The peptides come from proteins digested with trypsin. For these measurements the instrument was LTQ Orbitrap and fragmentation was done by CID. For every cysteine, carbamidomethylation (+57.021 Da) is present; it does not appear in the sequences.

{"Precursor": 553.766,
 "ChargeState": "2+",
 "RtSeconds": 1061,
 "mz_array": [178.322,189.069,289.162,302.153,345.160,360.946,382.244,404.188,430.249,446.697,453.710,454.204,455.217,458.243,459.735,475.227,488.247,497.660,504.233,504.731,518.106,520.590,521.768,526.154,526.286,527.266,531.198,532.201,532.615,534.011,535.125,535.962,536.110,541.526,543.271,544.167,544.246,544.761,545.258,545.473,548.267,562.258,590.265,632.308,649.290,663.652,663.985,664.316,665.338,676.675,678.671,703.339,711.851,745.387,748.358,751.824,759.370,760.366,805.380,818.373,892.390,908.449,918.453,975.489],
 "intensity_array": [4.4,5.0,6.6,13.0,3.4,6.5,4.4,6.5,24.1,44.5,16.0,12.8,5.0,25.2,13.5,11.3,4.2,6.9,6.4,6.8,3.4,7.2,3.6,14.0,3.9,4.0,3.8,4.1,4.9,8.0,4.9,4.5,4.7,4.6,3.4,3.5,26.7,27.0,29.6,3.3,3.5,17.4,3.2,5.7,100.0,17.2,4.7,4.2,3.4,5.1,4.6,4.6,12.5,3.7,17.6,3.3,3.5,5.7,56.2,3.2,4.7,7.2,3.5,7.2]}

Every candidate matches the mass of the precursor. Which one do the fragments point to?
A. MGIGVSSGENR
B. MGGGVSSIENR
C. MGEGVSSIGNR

Choice A (MGIGVSSGENR).

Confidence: 99%
Marked peaks: b2 189.069 | y2 289.162 | b3 302.153 | a5 430.249 | b5 458.243 | y9++ 459.735 | y4 475.227 | y10++ 488.247 | b6-H2O 527.266 | y5-H2O 544.246 | precursor-H2O++ 544.761 | precursor-NH3++ 545.258 | y5 562.258 | b7 632.308 | y6 649.290 | y7 748.358 | y8 805.380 | b9 818.373 | y10 975.489